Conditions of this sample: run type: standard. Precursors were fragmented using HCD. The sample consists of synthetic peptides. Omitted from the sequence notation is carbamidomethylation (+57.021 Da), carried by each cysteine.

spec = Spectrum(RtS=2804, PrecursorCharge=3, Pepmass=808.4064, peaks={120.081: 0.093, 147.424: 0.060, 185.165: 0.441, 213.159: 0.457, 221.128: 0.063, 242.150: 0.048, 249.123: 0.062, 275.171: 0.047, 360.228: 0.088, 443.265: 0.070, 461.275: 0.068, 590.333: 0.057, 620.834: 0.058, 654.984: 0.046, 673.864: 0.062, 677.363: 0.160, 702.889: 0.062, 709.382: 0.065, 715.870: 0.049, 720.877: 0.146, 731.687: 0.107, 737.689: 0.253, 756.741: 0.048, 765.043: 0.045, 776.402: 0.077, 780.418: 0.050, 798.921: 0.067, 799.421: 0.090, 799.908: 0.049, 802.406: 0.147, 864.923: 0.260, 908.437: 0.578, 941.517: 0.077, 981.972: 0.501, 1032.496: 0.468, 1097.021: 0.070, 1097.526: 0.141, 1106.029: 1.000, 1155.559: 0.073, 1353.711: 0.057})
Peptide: IVFTFSCQSPENHFVIEIQK
Certainty: good
PTMs: only the fixed ones
Formula: C111H167N27O32S
Calculated monoisotopic mass: 2422.1991 Da
Precursor mass error: -0.7 ppm
Matched intensity: 84%
Cleavages seen: 9 of 19
Neutral mass: 2422.197 Da
Identified fragments: Imm-F at 120.081 | a2 at 185.165 | b2 at 213.159 | internal-FT-CO at 221.128 | internal-IQ at 242.150 | internal-FT at 249.123 | y2 at 275.171 | b3 at 360.228 | b4-H2O at 443.265 | b4 at 461.275 | b5-H2O at 590.333 | y11(2+) at 677.363 | y12(2+) at 720.877 | y18(3+) at 737.689 | precursor-H2O(3+) at 802.406 | y14(2+) at 864.923 | y15(2+) at 908.437 | y16(2+) at 981.972 | y17(2+) at 1032.496 | y18-H2O(2+) at 1097.021 | y18-NH3(2+) at 1097.526 | y18(2+) at 1106.029 | y19(2+) at 1155.559 | y11 at 1353.711